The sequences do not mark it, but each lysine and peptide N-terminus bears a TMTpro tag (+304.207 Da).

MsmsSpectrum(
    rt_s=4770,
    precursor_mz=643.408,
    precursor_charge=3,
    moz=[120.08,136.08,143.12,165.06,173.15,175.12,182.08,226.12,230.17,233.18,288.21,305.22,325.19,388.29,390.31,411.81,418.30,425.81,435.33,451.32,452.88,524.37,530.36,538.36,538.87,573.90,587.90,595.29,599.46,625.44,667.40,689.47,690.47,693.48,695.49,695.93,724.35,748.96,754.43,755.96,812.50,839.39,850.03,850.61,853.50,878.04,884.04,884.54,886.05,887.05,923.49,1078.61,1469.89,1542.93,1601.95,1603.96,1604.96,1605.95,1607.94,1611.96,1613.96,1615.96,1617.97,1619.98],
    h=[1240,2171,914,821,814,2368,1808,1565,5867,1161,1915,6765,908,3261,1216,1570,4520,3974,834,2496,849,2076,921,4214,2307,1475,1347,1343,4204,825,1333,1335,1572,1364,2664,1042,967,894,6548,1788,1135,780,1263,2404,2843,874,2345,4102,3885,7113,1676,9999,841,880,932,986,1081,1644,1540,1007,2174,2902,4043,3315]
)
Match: LKPQVSESK, confident, 99%
Modified residues: only the fixed ones | Calculated monoisotopic mass: 1927.1924 Da | Species: Mus musculus | Precursor neutral mass: 1927.202 Da
Peak labels:
y1 451.32
y2 538.36
y3 667.40
y4 754.43
y5 853.50
y7 1078.61
y8++ 755.96
b1 418.30
b2 850.61
b2++ 425.81
b5++ 587.90
b7++ 695.93
a1 390.31
internal PQV 325.19
whole tag 305.22

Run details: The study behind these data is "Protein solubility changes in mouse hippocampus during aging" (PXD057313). The material is from Mus musculus. Conditions of this sample: run type: fraction series; material: hippocampus; fraction: 20. Proteins were digested with trypsin. The measurements used Orbitrap Exploris 480 as the mass spectrometer and HCD for fragmentation.